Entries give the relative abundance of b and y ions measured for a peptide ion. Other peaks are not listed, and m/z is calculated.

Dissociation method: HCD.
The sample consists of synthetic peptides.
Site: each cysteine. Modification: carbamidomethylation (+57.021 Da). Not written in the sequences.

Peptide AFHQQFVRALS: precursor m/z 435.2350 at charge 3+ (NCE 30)
(106.050, 0.610) = y1, (110.071, 0.280) = Imm-H
(219.113, 0.050) = b2, (219.134, 0.020) = y2
(242.619, 0.060) = b4^2, (306.648, 0.060) = b5^2
(346.708, 0.020) = y6^2, (356.172, 0.360) = b3
(446.272, 0.590) = y4, (484.230, 0.210) = b4
(507.767, 0.840) = b8^2, (543.296, 0.730) = y9^2
(545.341, 1.000) = y5, (612.289, 0.300) = b5
(616.830, 0.160) = y10^2, (692.409, 0.490) = y6
(759.357, 0.080) = b6, (820.468, 0.100) = y7
(948.526, 0.170) = y8

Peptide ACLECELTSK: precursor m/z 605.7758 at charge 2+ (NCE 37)
(147.113, 0.180) = y1, (232.075, 1.000) = b2
(234.145, 0.280) = y2, (335.193, 0.590) = y3
(345.159, 0.090) = b3, (448.277, 0.320) = y4
(474.202, 0.020) = b4, (577.319, 0.170) = y5
(737.350, 0.490) = y6, (866.392, 0.720) = y7
(979.477, 0.690) = y8

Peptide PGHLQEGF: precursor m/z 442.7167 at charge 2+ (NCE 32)
(166.086, 1.000) = y1, (223.108, 0.410) = y2
(267.145, 0.170) = b5^2, (292.140, 0.670) = b3
(331.666, 0.080) = b6^2, (360.177, 0.070) = b7^2
(405.224, 0.300) = b4, (480.209, 0.020) = y4
(533.283, 0.170) = b5, (662.326, 0.080) = b6
(719.347, 0.110) = b7

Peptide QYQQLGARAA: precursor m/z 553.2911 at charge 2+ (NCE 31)
(161.092, 0.030) = y2, (292.129, 0.140) = b2
(317.193, 0.130) = y3, (388.230, 0.120) = y4
(420.188, 0.160) = b3, (445.252, 1.000) = y5
(473.249, 0.040) = b8^2, (489.262, 0.050) = y9^2
(548.246, 0.090) = b4, (558.336, 0.770) = y6
(661.330, 0.050) = b5, (686.394, 0.660) = y7
(977.516, 0.040) = y9

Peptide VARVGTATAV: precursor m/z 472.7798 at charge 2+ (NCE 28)
(118.086, 0.500) = y1, (171.113, 0.100) = b2
(189.123, 0.750) = y2, (290.171, 0.110) = y3
(327.214, 0.070) = b3, (328.198, 0.050) = b7^2
(361.208, 0.050) = y4, (378.722, 0.310) = b8^2
(414.240, 0.200) = b9^2, (426.282, 0.040) = b4
(483.304, 0.030) = b5, (584.352, 0.100) = b6
(655.389, 0.450) = b7, (756.436, 1.000) = b8
(774.447, 0.050) = y8, (827.473, 0.870) = b9
(845.484, 0.060) = y9

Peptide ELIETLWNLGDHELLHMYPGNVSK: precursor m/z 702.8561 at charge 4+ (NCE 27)
(147.113, 0.023) = y1, (234.145, 0.058) = y2
(243.134, 0.686) = b2, (356.218, 0.070) = b3
(485.261, 0.023) = b4, (516.750, 0.070) = y9^2
(566.275, 0.035) = y15^3, (573.292, 0.023) = y10^2
(586.308, 0.012) = b5, (601.330, 0.186) = y6
(603.970, 0.058) = y16^3, (629.834, 0.023) = y11^2
(641.984, 0.186) = y17^3, (694.356, 0.151) = y12^2
(704.011, 0.779) = y18^3, (736.698, 0.012) = b18^3
(741.705, 0.500) = y19^3, (762.885, 0.093) = y13^2
(764.394, 0.128) = y7, (775.388, 0.965) = y20^3
(818.402, 1.000) = y21^3, (820.398, 0.047) = y14^2
(848.909, 0.360) = y15^2, (856.097, 0.500) = y22^3
(893.792, 0.012) = y23^3, (895.434, 0.093) = y8
(905.451, 0.151) = y16^2, (962.473, 0.279) = y17^2
(1032.493, 0.035) = y9, (1055.512, 0.209) = y18^2
(1112.054, 0.035) = y19^2, (1162.578, 0.058) = y20^2

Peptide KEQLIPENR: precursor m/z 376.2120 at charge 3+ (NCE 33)
(175.119, 0.180) = y1, (258.132, 0.160) = y4^2
(289.162, 0.330) = y2, (386.203, 0.170) = b3
(418.204, 0.190) = y3, (499.287, 0.300) = b4
(515.257, 1.000) = y4

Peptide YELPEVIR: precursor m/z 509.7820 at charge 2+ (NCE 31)
(175.119, 0.040) = y1, (288.203, 0.010) = y2
(293.113, 0.670) = b2, (307.187, 0.240) = y5^2
(363.729, 0.060) = y6^2, (387.271, 0.060) = y3
(406.197, 0.030) = b3, (516.314, 0.060) = y4
(613.367, 1.000) = y5, (726.451, 0.430) = y6
(855.493, 0.120) = y7

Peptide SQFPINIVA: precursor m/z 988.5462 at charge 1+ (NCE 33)
(216.098, 1.000) = b2, (363.166, 0.420) = b3
(460.219, 0.140) = b4, (573.303, 0.150) = b5
(626.387, 0.110) = y6, (687.346, 0.120) = b6
(773.456, 0.110) = y7, (800.430, 0.320) = b7